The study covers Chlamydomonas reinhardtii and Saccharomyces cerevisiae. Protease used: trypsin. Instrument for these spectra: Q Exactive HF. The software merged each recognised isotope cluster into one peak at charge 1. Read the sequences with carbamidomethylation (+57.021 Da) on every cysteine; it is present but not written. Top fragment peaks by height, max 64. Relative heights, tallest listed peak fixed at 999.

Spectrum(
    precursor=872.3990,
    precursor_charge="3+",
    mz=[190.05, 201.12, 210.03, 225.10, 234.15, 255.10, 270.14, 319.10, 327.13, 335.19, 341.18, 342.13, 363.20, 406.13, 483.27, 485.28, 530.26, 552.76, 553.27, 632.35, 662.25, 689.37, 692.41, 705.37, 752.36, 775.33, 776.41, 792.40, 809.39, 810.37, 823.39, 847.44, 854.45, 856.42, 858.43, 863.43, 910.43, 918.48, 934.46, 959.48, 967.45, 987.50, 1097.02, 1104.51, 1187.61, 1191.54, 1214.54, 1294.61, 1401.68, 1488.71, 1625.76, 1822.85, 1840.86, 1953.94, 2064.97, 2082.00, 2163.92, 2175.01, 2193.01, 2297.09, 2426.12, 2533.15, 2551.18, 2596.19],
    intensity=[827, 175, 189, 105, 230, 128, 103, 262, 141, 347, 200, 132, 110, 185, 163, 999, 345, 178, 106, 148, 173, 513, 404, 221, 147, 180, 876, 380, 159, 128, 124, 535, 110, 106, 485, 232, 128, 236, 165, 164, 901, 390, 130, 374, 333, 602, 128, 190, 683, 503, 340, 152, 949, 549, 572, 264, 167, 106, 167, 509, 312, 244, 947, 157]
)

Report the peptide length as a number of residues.
Number of residues: 24.

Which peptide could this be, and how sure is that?
[+42.0106]-M[+15.9949]ESQQLSQHSPISHGSACASVTSK (confidence 99%)

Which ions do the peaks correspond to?
1840.86 = y18+; 967.45 = y10+; 190.05 = b1+; 1401.68 = y14+; 1191.54 = y12+; 2064.97 = y20-NH3+; 1953.94 = y19+; 2297.09 = y22+; 1488.71 = y15+; 1104.51 = y11+; 335.19 = y3+; 1625.76 = y16+; 2426.12 = y23+; 2082.00 = y20+; 319.10 = b2+; 234.15 = y2+; 406.13 = b3+; 775.33 = b6+; 552.76 = y11++; 201.12 = internal-LS; 662.25 = b5+; 2193.01 = y21-NH3+; 2163.92 = b20-H2O+; 1822.85 = y18-H2O+; 752.36 = y7+; 1097.02 = y21-NH3++; 910.43 = y9+; 255.10 = b2-CH4SO+; 823.39 = y8+; 225.10 = internal-HS

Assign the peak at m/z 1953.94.
The signal at m/z 1953.94 is annotated y19+: the last 19 residues (LSQHSPISHGSACASVTSK), charge 1+.

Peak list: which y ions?
y2, y3, y7, y8, y9, y10, y11, y12, y14, y15, y16, y18, y19, y20, y22 and y23.